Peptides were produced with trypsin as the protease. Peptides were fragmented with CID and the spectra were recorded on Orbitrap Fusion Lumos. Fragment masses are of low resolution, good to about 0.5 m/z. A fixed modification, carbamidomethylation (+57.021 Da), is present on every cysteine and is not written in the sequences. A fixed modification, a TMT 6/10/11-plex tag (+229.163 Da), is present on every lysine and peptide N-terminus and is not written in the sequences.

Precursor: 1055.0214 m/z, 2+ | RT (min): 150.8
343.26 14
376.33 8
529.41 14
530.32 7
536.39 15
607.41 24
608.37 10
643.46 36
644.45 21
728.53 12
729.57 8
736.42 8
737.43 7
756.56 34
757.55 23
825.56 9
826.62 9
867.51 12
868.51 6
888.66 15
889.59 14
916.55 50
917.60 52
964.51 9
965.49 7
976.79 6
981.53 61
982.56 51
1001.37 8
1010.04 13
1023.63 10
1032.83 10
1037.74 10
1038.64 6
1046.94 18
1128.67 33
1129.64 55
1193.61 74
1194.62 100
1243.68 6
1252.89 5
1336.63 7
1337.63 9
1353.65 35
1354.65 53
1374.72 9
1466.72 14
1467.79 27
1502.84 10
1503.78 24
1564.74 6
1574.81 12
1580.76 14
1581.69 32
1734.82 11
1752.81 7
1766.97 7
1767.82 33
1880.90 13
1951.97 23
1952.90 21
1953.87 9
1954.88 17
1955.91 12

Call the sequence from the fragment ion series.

The 2+ precursor ion, m/z 1055.0214, has neutral mass 2108.028 Da.

Beginning at water plus a proton (19.018), read the y ions from the C-terminus:
y1 376.33: +357.31 = K(+229.16)
y2 536.39: +160.06 = C(+57.02)
y3 607.41: +71.02 = A
y4 736.42: +129.01 = E
y5 867.51: +131.09 = M
y6 981.53: +114.02 = N
y8 1193.61: +212.08 = possibly D + P, or L/I + V (order not shown)
y9 1353.65: +160.04 = C(+57.02)
y10 1466.72: +113.07 = L/I
y11 1580.76: +114.04 = N
y12 1766.97: +186.21 = W
From the end of the y ladder to the whole peptide (MH+): 342.07 = L/I with the terminal +229.16

b series, N-terminal end first, starting from the mass of a proton (1.007):
b1 343.26: +342.25 = L/I with the terminal +229.16
b2 529.41: +186.15 = W
b3 643.46: +114.05 = N
b4 756.56: +113.10 = L/I
b5 916.55: +159.99 = C(+57.02)
b7 1128.67: +212.12 = possibly D + P, or L/I + V (order not shown)
b 1502.84: +374.17 = residues not identified by this step
Beyond the last b ion, up to the whole peptide (MH+, less water): 588.18 = residues not identified by this step

Partial sequence: LWNLC(212.12 Da)NMEACK. Any L could be I.

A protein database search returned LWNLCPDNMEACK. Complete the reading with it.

Gap 212.12 -> PD (212.080)
Its calculated mass is 2108.026 Da, and the precursor gives 2108.028.

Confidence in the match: 0.99
Fragment annotation: 1193.61 (y8); 981.53 (y6); 916.55 (b5); 643.46 (b3); 1353.65 (y9); 756.56 (b4); 1128.67 (b7); 607.41 (y3); 888.66 (a5); 536.39 (y2); 529.41 (b2); 1466.72 (y10); 1580.76 (y11); 343.26 (b1); 728.53 (a4); 867.51 (y5); 608.37 (y3 M+1); 1502.84 (b10); 964.51 (y6-17); 736.42 (y4); 376.33 (y1); 1336.63 (y9-17); 1766.97 (y12); 868.51 (y5 M+1)